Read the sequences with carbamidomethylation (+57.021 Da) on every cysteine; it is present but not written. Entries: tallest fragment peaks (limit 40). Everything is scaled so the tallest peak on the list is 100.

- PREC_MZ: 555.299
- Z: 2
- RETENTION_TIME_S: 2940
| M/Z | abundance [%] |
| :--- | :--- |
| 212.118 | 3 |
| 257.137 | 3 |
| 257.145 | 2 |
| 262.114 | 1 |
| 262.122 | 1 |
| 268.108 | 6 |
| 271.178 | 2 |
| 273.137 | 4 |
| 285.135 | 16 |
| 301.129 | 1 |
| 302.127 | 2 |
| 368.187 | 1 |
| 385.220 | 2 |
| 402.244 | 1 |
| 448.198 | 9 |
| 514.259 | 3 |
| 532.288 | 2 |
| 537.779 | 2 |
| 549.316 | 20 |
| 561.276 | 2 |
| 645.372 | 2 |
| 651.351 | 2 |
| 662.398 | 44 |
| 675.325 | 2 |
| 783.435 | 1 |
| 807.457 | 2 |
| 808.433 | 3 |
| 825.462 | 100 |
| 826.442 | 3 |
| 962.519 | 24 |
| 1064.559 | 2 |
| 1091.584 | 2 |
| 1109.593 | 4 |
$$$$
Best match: FHYIFNLR
Assignment confidence: favoured
Next best: FHYLFNLR (outside chance)
Precursor neutral mass: 1108.583 Da
Peak identities (top candidate):
  402.24 y(3)+
  549.32 y(4)+
  662.40 y(5)+
  825.46 y(6)+
  962.52 y(7)+
  285.14 b(2)+
  448.20 b(3)+
  561.28 b(4)+
  271.18 y(2)-NH3+
  385.22 y(3)-NH3+
  532.29 y(4)-NH3+
  645.37 y(5)-NH3+
  808.43 y(6)-NH3+
  257.14 a(2)+
  1109.59 p+
  273.14 int. HY-CO
  301.13 int. HY

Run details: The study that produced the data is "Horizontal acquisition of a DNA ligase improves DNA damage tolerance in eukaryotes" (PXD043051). Organism: Adineta vaga. The sample: material: whole animal soluble protein extract. The peptides come from proteins digested with trypsin. The peptides were measured on timsTOF Pro.